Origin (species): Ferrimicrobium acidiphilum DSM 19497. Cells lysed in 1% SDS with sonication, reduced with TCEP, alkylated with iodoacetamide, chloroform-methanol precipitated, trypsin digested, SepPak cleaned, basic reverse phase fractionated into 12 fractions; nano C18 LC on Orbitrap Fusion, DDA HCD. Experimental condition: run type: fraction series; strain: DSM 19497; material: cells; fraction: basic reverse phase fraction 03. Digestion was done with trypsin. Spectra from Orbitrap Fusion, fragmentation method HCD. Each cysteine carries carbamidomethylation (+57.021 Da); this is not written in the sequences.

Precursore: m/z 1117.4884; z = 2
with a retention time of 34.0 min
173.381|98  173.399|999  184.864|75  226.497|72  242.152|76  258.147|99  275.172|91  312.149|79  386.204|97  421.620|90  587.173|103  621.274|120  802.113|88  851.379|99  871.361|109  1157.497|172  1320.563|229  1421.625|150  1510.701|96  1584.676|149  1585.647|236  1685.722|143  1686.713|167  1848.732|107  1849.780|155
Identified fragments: 1320.563 = y11, 1157.497 = y10, 1686.713 = y14 isotope, 1421.625 = y12, 1584.676 = y13, 1685.722 = y14, 621.274 = y5, 871.361 = y7, 258.147 = b3, 386.204 = b4
Assignment: SGLQYTYTYATNYSHNYTS (99%)
PTMs: none
Formula: C100H136N24O35
Theoretical neutral mass: 2232.9600 Da
Intensity explained: 37%
Backbone bonds with an ion: 9 of 18
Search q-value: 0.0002
Protein match: Leucine-specific-binding protein (livK, A0A0D8FQH3)
Protein positions: 289-307
Organism: Ferrimicrobium acidiphilum
Neutral mass: 2232.962 Da
Cleavage: one end was not made by the enzyme
Order taken from the database: S1-L3, A10-N12, Y13-S14, H15-S19